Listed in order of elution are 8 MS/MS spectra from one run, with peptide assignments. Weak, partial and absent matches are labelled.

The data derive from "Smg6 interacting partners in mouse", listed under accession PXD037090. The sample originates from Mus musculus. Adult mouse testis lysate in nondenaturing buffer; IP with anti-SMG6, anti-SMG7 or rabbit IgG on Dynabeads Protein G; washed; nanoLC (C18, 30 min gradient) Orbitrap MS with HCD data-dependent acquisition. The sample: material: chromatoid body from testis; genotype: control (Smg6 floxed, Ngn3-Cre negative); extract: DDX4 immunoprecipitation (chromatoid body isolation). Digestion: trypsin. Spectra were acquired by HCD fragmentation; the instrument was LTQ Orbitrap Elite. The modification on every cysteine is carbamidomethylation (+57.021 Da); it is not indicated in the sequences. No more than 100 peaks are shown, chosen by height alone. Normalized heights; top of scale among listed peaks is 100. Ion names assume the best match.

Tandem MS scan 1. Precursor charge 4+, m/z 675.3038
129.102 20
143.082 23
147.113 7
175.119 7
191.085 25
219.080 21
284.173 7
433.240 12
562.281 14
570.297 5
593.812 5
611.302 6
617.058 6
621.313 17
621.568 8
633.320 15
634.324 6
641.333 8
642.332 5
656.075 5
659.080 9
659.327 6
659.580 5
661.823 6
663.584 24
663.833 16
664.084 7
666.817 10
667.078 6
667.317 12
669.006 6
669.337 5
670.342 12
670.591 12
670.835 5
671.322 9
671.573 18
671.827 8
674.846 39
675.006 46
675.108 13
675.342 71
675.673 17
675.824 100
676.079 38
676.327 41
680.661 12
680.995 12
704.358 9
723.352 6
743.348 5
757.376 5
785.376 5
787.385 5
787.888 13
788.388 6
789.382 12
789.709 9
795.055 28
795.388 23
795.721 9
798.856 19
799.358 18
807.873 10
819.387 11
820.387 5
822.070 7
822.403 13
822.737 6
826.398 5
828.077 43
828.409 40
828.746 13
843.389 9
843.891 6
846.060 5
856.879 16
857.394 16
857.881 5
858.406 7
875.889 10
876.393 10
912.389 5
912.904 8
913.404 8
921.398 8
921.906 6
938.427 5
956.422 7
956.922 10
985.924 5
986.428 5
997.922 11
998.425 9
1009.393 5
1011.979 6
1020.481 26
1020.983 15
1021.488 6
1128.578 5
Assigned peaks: 129.10: y1-H2O | 147.11: y1 | 433.24: y4 | 562.28: y5 | 570.30: b6 | 633.32: y6 | 634.32: y6 isotope | 641.33: b7 | 642.33: b7 isotope | 704.36: y7 | 798.86: b17++ | 799.36: b17++ isotope | 819.39: y8 | 820.39: y8 isotope | 856.88: y18++ | 875.89: b19++ | 876.39: b19++ isotope | 912.39: y19-H2O++ | 921.40: y19++ | 921.91: y19++ isotope | 985.92: y20++ | 986.43: y20++ isotope | 997.92: b21++ | 998.43: b21++ isotope
Peptide call: KAQGGQASEEGADRN(-17.03)GGPGEDAAEGQTK
Estimated probability: 65%

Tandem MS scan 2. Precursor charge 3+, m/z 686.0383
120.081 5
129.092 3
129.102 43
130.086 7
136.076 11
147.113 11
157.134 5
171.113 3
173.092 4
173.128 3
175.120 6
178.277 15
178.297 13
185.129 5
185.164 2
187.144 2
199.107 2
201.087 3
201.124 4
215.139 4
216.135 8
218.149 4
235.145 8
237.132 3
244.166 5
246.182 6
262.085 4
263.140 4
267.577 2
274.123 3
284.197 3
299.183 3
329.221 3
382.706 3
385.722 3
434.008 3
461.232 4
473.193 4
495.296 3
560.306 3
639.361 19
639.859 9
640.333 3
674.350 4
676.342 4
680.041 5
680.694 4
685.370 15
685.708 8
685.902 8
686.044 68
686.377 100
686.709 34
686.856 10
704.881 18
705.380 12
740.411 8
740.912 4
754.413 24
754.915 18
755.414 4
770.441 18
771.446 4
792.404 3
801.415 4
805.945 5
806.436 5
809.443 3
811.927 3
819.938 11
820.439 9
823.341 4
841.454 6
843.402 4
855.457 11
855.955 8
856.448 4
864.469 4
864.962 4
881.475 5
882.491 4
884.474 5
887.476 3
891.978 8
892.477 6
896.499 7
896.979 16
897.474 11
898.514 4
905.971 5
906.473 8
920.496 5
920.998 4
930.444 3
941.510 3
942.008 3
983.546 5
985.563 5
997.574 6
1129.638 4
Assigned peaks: 129.10: y1-H2O | 130.09: y1-NH3 | 147.11: y1 | 199.11: b2-NH3 | 201.12: y2-NH3 | 216.14: b2 | 218.15: y2 | 329.22: b3 | 385.72: y7++ | 461.23: y4 | 560.31: y5 | 680.04: precursor-NH3+++ | 685.71: precursor+++ | 686.04: precursor+++ isotope | 686.38: precursor+++ 2nd isotope | 686.71: precursor+++ 3rd isotope | 740.41: y13-NH3++ | 740.91: y13-NH3++ isotope | 770.44: y7 | 771.45: y7 isotope | 801.42: b7 | 806.44: y14++ | 881.48: y8-NH3 | 898.51: y8 | 920.50: y16++ | 921.00: y16++ isotope | 997.57: y9
Peptide call: SKIDDELKEVQPLVNEAK at M+1
Estimated probability: 98%
Modifications: none | Backbone bonds with an ion: 11 of 17 | Order not shown by the fragments: S1-K2, D5-L7, K8-E9, P12-L13, N15-E16

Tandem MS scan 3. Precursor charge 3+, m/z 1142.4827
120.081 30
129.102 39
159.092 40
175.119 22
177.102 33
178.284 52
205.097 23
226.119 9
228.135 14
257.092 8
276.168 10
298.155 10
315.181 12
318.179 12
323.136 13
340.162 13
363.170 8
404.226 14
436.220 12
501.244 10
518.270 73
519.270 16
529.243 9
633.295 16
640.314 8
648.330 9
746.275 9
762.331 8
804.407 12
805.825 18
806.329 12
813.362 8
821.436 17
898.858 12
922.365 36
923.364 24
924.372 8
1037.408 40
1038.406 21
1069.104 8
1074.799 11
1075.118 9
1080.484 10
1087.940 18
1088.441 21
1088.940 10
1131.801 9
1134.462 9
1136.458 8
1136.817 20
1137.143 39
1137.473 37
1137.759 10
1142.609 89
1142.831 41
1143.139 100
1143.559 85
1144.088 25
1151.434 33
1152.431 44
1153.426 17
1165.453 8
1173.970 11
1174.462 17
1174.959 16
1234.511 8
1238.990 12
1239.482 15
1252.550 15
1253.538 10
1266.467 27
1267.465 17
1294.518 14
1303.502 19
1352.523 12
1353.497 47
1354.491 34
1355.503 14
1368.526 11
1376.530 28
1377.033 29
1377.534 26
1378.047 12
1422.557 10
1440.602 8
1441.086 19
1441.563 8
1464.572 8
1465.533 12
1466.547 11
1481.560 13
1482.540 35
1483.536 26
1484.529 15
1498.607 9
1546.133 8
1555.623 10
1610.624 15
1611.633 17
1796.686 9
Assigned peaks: 120.08: imm F | 159.09: imm W | 175.12: y1 | 177.10: a2 | 205.10: b2 | 228.14: int(LN) | 276.17: y2 | 315.18: int(WK) | 318.18: b3 | 404.23: y3 | 501.24: y4-NH3 | 518.27: y4 | 519.27: int(GFWK) | 529.24: b5-NH3 | 633.30: y5 | 762.33: y6 | 804.41: b7-NH3 | 805.83: y13++ | 806.33: y13++ isotope | 821.44: b7 | 898.86: y14++ | 922.37: y7 | 923.36: y7 isotope | 924.37: y7 2nd isotope | 1037.41: y8 | 1038.41: y8 isotope | 1080.48: b19++ | 1087.94: y18++ | 1088.44: y18++ isotope | 1088.94: y18++ 2nd isotope | 1136.46: precursor-H2O+++ | 1136.82: precursor-NH3+++ | 1137.14: precursor-NH3+++ isotope | 1137.47: precursor-NH3+++ 2nd isotope | 1151.43: y9 | 1152.43: y9 isotope | 1153.43: y9 2nd isotope | 1165.45: y20-NH3++ | 1173.97: y20++ | 1174.46: y20++ isotope | 1174.96: y20++ 2nd isotope | 1252.55: b22++ | 1266.47: y10 | 1267.47: y10 isotope | 1353.50: y11 | 1354.49: y11 isotope | 1355.50: y11 2nd isotope | 1376.53: y23++ | 1377.03: y23++ isotope | 1377.53: y23++ 2nd isotope | 1378.05: y23++ 3rd isotope | 1440.60: y24++ | 1465.53: y12-NH3 | 1466.55: y12-NH3 isotope | 1482.54: y12 | 1483.54: y12 isotope | 1484.53: y12 2nd isotope | 1546.13: y26-NH3++ | 1610.62: y13 | 1611.63: y13 isotope | 1796.69: y14
Peptide call: GFLNNKFEEGDSSGFWKESN(+0.98)NDCEDNQTR
Estimated probability: 65%
Other possibilities: GFLNNKFEEGDSSGFWKESNN(+0.98)DCEDNQTR (confidence 35%)
Positional isomers that this scan does not fully resolve.

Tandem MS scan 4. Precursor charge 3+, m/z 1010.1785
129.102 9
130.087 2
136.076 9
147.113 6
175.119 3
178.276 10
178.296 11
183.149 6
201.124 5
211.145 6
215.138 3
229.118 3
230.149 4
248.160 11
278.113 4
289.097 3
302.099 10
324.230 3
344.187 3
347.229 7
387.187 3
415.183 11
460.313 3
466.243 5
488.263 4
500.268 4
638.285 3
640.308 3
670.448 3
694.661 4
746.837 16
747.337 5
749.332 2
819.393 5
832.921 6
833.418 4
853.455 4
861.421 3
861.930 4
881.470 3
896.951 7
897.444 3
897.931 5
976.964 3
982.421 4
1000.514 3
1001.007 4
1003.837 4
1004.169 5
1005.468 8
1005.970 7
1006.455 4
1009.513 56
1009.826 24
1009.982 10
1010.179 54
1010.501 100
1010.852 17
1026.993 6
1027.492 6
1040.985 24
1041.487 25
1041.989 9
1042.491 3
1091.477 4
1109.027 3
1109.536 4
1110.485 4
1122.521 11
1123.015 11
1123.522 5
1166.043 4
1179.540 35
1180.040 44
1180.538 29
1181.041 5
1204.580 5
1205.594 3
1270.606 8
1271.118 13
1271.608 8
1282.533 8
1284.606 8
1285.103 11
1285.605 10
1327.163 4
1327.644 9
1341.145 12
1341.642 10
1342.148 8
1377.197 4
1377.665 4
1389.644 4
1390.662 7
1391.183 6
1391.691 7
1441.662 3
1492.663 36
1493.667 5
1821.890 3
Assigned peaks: 129.10: y1-H2O | 130.09: y1-NH3 | 136.08: imm Y | 147.11: y1 | 230.15: y2-H2O | 248.16: y2 | 289.10: int(GAC) | 324.23: int(PLL) | 347.23: y3 | 460.31: y4 | 488.26: b4 | 670.45: y6 | 832.92: b14++ | 833.42: b14++ isotope | 861.42: b15++ | 861.93: b15++ isotope | 896.95: b16++ | 976.96: b17++ | 1003.84: precursor-H2O+++ | 1004.17: precursor-H2O+++ isotope | 1005.47: b18++ | 1005.97: b18++ isotope | 1040.99: b19++ | 1041.49: b19++ isotope | 1041.99: b19++ 2nd isotope | 1042.49: b19++ 3rd isotope | 1122.52: b20++ | 1123.02: b20++ isotope | 1123.52: b20++ 2nd isotope | 1179.54: b21++ | 1180.04: b21++ isotope | 1180.54: b21++ 2nd isotope | 1181.04: b21++ 3rd isotope | 1284.61: b23++ | 1285.10: b23++ isotope | 1285.61: b23++ 2nd isotope | 1341.15: b24++ | 1341.64: b24++ isotope | 1342.15: b24++ 2nd isotope | 1390.66: b25++
Peptide call: LMSRPAYLRDENAFGACGAYNPLLVTK at M+1
Estimated probability: 99%
Modifications: only the fixed ones | Backbone bonds with an ion: 13 of 26 | Order not shown by the fragments: L1-R4, P5-F14, P22-L23

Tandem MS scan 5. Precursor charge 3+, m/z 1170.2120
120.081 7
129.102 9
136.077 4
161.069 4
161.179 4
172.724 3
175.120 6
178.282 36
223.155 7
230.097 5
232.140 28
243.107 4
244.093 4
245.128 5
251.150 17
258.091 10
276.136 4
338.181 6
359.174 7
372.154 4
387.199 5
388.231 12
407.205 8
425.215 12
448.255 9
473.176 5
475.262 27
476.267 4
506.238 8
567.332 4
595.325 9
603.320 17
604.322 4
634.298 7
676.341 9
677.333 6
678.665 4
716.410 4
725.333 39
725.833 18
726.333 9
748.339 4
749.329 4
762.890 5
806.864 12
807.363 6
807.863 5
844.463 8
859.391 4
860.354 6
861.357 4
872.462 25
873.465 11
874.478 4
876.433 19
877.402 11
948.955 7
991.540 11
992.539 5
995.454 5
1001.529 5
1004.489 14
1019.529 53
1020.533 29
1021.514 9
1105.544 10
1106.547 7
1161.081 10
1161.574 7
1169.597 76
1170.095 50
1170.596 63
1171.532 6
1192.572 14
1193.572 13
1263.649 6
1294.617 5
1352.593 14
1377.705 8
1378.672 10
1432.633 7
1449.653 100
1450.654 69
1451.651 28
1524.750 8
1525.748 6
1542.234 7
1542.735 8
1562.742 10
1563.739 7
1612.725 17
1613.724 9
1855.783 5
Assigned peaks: 120.08: imm F | 136.08: imm Y | 175.12: y1 | 223.16: a2 | 230.10: int(PC-CO) | 232.14: y2 | 243.11: int(QN) | 244.09: int(NE) | 245.13: int(FP) | 251.15: b2 | 258.09: int(PC) | 276.14: int(FQ) | 338.18: b3 | 359.17: int(PFN) | 372.15: int(QNE) | 387.20: b8++ | 388.23: y4 | 407.21: b4-H2O | 425.22: b4 | 448.26: int(PPGPV) | 475.26: y5 | 476.27: y5 isotope | 506.24: int(FPFN) | 595.33: int(PPGPVF) | 603.32: y6 | 604.32: y6 isotope | 634.30: int(PFNFQ) | 676.34: b7 | 716.41: y7 | 725.33: y13++ | 725.83: y13++ isotope | 726.33: y13++ 2nd isotope | 748.34: int(PFNFQN) | 762.89: b14++ | 806.86: y14++ | 807.36: y14++ isotope | 807.86: y14++ 2nd isotope | 844.46: a9 | 872.46: b9 | 873.47: b9 isotope | 876.43: y8 | 991.54: a10 | 992.54: a10 isotope | 1001.53: b10-H2O | 1004.49: y9 | 1019.53: b10 | 1020.53: b10 isotope | 1105.54: y10 | 1106.55: y10 isotope | 1192.57: y11 | 1193.57: y11 isotope | 1263.65: b12 | 1352.59: y12 | 1377.71: b13 | 1432.63: y13-NH3 | 1449.65: y13 | 1450.65: y13 isotope | 1451.65: y13 2nd isotope | 1524.75: b14 | 1525.75: b14 isotope | 1612.73: y14 | 1613.72: y14 isotope | 1855.78: y16
Peptide call: HLSSPPGPVFPFNFQNEYPCSTQCLQSGVGR at M+1
Estimated probability: 85%
Other possibilities: HLSSPPGPVFPFNFQN(+0.98)EYPCSTQCLQSGVGR (confidence 5%); HLSSPPGPVFPFNFQ(+0.98)NEYPCSTQCLQSGVGR (confidence 5%)
The extra dalton could be deamidation or an isotope peak.
Modifications: only the fixed ones | Backbone bonds with an ion: 24 of 30 | Order not shown by the fragments: H1-L2, P5-G7, P11-F12, N16-E17, G28-V29

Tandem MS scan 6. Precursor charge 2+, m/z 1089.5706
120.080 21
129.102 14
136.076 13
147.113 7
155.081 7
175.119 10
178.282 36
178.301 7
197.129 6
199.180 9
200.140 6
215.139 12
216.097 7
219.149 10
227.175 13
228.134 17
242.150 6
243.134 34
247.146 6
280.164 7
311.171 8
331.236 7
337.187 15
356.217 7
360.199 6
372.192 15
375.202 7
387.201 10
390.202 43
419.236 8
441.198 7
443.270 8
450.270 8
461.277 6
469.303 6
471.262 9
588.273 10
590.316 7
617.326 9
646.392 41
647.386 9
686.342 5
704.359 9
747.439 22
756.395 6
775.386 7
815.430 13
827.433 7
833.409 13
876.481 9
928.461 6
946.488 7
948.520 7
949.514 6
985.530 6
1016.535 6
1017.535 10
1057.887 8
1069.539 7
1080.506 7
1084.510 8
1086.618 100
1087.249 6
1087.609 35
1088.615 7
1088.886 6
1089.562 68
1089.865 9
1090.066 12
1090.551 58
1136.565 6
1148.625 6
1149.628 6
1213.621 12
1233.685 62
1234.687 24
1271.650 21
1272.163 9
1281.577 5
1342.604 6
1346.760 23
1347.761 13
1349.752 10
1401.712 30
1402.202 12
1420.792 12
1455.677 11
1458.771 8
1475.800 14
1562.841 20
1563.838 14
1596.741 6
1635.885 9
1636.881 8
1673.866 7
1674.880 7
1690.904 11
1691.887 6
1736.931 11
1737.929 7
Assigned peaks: 129.10: y1-H2O | 136.08: imm Y | 147.11: y1 | 199.18: a2 | 227.18: b2 | 372.19: y3-H2O | 390.20: y3 | 469.30: b4 | 590.32: y5 | 775.39: y7 | 1016.54: y9 | 1017.54: y9 isotope | 1271.65: b11-H2O
Peptide call: LIIELYDDSVQINASINEK at M+1
Estimated probability: 45%
Other possibilities: LIIELYDDSVQ(+0.98)INASINEK (confidence 15%); LIIELYDDSVQIN(+0.98)ASINEK (confidence 5%)
The extra dalton could be deamidation or an isotope peak.

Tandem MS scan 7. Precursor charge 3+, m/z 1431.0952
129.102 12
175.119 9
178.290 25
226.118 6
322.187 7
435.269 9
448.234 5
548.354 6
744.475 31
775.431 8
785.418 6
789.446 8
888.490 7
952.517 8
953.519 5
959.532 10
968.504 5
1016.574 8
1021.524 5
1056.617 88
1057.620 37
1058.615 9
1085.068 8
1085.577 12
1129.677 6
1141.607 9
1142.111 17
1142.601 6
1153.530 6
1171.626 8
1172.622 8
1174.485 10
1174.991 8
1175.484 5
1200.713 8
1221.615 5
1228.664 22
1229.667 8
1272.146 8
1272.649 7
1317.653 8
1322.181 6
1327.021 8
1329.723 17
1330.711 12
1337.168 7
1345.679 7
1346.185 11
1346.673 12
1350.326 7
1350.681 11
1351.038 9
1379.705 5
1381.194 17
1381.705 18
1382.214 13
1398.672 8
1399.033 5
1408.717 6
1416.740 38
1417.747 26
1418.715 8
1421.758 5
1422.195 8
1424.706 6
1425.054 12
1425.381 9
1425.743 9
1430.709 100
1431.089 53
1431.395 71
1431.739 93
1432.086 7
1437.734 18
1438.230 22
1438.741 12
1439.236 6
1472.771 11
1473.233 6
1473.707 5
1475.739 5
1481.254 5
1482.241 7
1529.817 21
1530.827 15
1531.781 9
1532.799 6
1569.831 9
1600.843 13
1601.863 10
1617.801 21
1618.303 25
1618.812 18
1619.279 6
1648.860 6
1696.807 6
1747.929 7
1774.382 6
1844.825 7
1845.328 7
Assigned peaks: 175.12: y1 | 226.12: int(QP) | 322.19: y2 | 435.27: y3 | 548.35: y4 | 744.48: y6 | 775.43: b7 | 1016.57: b9 | 1056.62: y9 | 1057.62: y9 isotope | 1058.62: y9 2nd isotope | 1085.07: b20++ | 1085.58: b20++ isotope | 1129.68: b10 | 1141.61: b21++ | 1142.11: b21++ isotope | 1171.63: y10 | 1172.62: y10 isotope | 1200.71: b11 | 1221.62: b22++ | 1228.66: y11 | 1229.67: y11 isotope | 1272.15: b23++ | 1272.65: b23++ isotope | 1329.72: y12 | 1345.68: b24++ | 1346.19: b24++ isotope | 1381.19: b25++ | 1381.71: b25++ isotope | 1382.21: b25++ 2nd isotope | 1416.74: y13 | 1417.75: y13 isotope | 1437.73: b26++ | 1438.23: b26++ isotope | 1438.74: b26++ 2nd isotope | 1439.24: b26++ 3rd isotope | 1481.25: b27++ | 1529.82: y14 | 1530.83: y14 isotope | 1531.78: b28++ | 1600.84: y15 | 1617.80: b30++ | 1618.30: b30++ isotope | 1618.81: b30++ 2nd isotope | 1648.86: b15 | 1747.93: y16
Peptide call: LKPEGLHQLLAGFEDKSAYALCTFALSTGDPSQPVLLFR at M+1
Estimated probability: 90%
Modifications: only the fixed ones | Backbone bonds with an ion: 21 of 38 | Order not shown by the fragments: L1-H7, Q8-L9, G12-D15, K16-A20, P31-Q33, P34-V35

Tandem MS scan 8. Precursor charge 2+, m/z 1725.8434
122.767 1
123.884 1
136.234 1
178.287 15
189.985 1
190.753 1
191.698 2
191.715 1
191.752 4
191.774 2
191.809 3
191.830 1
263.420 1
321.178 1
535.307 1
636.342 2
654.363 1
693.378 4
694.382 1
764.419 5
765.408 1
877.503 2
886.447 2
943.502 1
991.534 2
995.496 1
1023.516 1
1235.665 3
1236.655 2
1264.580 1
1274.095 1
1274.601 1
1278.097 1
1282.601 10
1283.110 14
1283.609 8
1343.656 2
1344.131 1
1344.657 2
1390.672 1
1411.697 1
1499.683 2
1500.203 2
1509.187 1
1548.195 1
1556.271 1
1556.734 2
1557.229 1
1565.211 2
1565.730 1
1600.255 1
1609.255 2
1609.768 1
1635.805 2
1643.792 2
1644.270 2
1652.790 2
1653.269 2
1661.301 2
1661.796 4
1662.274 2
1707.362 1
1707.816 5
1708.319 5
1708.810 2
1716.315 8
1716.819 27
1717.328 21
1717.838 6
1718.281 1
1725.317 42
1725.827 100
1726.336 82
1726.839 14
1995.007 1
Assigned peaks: 321.18: y3 | 535.31: y5 | 693.38: y7 | 694.38: y7 isotope | 764.42: y8 | 877.50: y9 | 886.45: b9 | 991.53: y10 | 1023.52: b10 | 1235.67: y12 | 1264.58: b13-H2O | 1274.10: y23-H2O++ | 1274.60: y23-H2O++ isotope | 1282.60: b13 | 1283.61: b13 isotope | 1344.13: b24++ | 1500.20: b28-H2O++ | 1509.19: b28++ | 1556.73: b29-H2O++ | 1557.23: b29-H2O++ isotope | 1600.26: b30-H2O++ | 1609.26: b30++ | 1609.77: b30++ isotope | 1643.79: b31-H2O++ | 1644.27: b31-NH3++ | 1652.79: b31++ | 1661.30: y31++ | 1661.80: y31++ isotope | 1716.82: precursor-H2O++ | 1717.33: precursor-H2O++ isotope | 1717.84: precursor-H2O++ 2nd isotope | 1725.83: precursor++ | 1726.34: precursor++ isotope | 1726.84: precursor++ 2nd isotope
Peptide call: EALLSSAVDHGSDEARFWQ(+0.98)DLMNIAGTTLSSK
Estimated probability: 45%
Other possibilities: EALLSSAVDHGSDEARFWQDLMNIAGTTLSSK at M+1 (confidence 45%)
The extra dalton could be deamidation or an isotope peak.